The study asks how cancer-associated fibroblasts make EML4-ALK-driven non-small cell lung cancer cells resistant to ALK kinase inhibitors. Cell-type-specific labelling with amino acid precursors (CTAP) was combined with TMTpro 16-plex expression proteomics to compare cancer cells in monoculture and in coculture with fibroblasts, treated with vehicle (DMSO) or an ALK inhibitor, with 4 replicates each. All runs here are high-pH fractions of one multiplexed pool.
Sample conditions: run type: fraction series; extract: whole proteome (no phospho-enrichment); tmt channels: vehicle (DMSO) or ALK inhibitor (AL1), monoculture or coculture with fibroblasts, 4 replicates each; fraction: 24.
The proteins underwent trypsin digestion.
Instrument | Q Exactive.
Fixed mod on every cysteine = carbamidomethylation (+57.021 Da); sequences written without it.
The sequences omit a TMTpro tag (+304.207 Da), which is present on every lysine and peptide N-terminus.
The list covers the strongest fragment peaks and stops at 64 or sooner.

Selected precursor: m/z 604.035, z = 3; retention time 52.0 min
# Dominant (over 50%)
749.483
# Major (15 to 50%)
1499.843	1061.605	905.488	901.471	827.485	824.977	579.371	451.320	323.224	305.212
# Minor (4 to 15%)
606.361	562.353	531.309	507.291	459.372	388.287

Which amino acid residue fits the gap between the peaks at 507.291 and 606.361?
The interval measures 99.070 and matches valine (V), residue mass 99.068.

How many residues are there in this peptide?
Length: 11 residues.

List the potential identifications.
MAVRLADGLQK
Chance of being right: 0.99

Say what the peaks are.
305.212 tag ion, 451.320 y1, 507.291 b2, 531.309 b7++, 562.353 y2-NH3, 606.361 b3, 749.483 y4, 1061.605 b7

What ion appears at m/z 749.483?
The ion y4 accounts for m/z 749.483: the last 4 residues (GLQK), charge 1+.

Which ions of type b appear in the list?
b2, b3 and b7.